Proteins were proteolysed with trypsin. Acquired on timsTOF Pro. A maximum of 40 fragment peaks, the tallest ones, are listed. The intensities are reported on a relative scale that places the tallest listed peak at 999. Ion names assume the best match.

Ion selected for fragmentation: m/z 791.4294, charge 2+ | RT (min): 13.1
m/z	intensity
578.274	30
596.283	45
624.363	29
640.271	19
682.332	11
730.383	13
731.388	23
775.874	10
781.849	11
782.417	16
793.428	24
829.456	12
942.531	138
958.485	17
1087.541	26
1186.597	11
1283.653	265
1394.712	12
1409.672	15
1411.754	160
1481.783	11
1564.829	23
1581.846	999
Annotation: 730.383 y6 | 829.456 y7 | 958.485 y8 | 1087.541 y9 | 1186.597 y10 | 1283.653 y11 | 1411.754 y12 | 624.363 b6 | 1394.712 y12-NH3 | 782.417 precursor-H2O²⁺ | 1581.846 precursor
Suggested sequence: VAKPVEEVNAEIQR
Posterior probability: 99%
Modifications: none | Chemical formula: C68H116N20O23 | Monoisotopic mass: 1580.8522 Da | Precursor mass error: -5.0 ppm | Matched intensity: 81% | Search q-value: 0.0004 | Residues whose order the peaks leave open: V1-A2, N9-R14